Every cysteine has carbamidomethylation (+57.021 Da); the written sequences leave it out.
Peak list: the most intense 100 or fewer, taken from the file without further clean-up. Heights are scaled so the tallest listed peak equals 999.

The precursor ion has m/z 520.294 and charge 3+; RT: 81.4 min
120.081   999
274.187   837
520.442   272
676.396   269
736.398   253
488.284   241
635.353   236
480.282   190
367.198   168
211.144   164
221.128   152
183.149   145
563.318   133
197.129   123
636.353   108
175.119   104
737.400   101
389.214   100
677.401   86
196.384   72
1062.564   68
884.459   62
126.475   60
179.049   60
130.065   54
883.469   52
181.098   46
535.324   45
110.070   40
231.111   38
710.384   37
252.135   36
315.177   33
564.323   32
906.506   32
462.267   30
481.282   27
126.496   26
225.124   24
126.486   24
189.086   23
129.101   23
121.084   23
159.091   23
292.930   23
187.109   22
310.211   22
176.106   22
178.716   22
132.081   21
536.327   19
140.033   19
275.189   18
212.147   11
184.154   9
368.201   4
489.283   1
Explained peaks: 175.12 (y1), 274.19 (y2), 389.21 (y3), 488.28 (y4), 635.35 (y5), 736.40 (y6), 883.47 (y7), 211.14 (b2), 480.28 (b5), 676.40 (b7), 1062.56 (y9-NH3), 462.27 (b5-H2O), 906.51 (b9-H2O), 183.15 (a2), 197.13 (internal PV), 367.20 (internal PPTA), 563.32 (internal PPTAPV), 120.08 (immonium F), 121.08 (immonium F 13C), 184.15 (a2 13C), 212.15 (b2 13C), 275.19 (y2 13C), 368.20 (internal PPTA 13C), 481.28 (b5 13C), 489.28 (y4 13C), 564.32 (internal PPTAPV 13C), 636.35 (y5 13C), 677.40 (b7 13C), 737.40 (y6 13C)
Proposed peptide: IPPTAPVFTFVDVR
How sure: 0.99
Modified residues: none
Backbone bonds with an ion: 9 of 13
Protein match: NAD-dependent epimerase/dehydratase domain-containing protein (SMACR_07303, A0A8S8ZPY3)
Location: 249-262
Taxon: Sordaria macrospora
Observed mass: 1557.860 Da
Stretches of unproven order: I1-P2, P3-A5, P6-V7

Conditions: Sample from Sordaria macrospora. Recorded for this sample: strain: R19027 (wild type); genotype: wild type; genome: PRJNA391581; material: mycelium; time: 7 days; medium: BMM liquid medium; method: trypsin digestion, pH 8. Proteins were digested with trypsin.